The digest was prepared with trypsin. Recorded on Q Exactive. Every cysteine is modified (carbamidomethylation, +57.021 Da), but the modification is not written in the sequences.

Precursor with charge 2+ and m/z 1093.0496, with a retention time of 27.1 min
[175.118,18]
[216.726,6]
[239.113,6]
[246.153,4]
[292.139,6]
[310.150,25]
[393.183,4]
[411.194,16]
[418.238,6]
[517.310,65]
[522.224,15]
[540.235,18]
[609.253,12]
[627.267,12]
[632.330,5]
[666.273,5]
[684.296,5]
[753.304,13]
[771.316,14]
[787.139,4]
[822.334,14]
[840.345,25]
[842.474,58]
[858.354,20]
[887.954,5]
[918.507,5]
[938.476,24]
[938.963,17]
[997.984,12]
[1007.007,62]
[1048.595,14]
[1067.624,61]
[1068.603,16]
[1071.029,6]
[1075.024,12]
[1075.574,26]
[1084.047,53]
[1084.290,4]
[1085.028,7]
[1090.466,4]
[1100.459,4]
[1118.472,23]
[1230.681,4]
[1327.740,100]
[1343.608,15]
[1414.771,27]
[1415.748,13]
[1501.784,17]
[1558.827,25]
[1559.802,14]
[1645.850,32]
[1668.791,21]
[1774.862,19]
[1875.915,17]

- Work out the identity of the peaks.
  175.12 -> y(1), 239.11 -> int HT, 246.15 -> y(2), 292.14 -> b(3)-18, 310.15 -> b(3), 393.18 -> b(4)-18, 411.19 -> b(4), 418.24 -> y(4), 517.31 -> y(5), 522.22 -> b(5)-18, 540.24 -> b(5), 609.25 -> b(6)-18, 627.27 -> b(6), 632.33 -> y(6), 666.27 -> b(7)-18, 684.30 -> b(7), 753.30 -> b(8)-18, 771.32 -> b(8), 840.35 -> b(9)-18, 842.47 -> y(8), 858.35 -> b(9), 887.95 -> y(17)(2+), 938.48 -> y(18)(2+), 997.98 -> y(19)-18(2+), 1007.01 -> y(19)(2+), 1067.62 -> y(10), 1084.05 -> parent-18(2+), 1100.46 -> b(11)-18, 1118.47 -> b(11), 1230.68 -> y(11), 1327.74 -> y(12), 1343.61 -> b(13), 1414.77 -> y(13), 1501.78 -> y(14), 1558.83 -> y(15), 1645.85 -> y(16), 1668.79 -> b(16), 1774.86 -> y(17), 1875.92 -> y(18)

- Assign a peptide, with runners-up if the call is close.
  #1 TAHTESGSSPYPKPIDVATAR (prob. 99%)

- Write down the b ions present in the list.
  b3, b4, b5, b6, b7, b8, b9, b11, b13 and b16.

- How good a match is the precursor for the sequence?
  The calculated m/z is 1093.0478, so the error is +1.6 ppm.

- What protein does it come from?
  NADH-quinone oxidoreductase subunit B (nuoB, Q0RRW7), residues 159 to 179.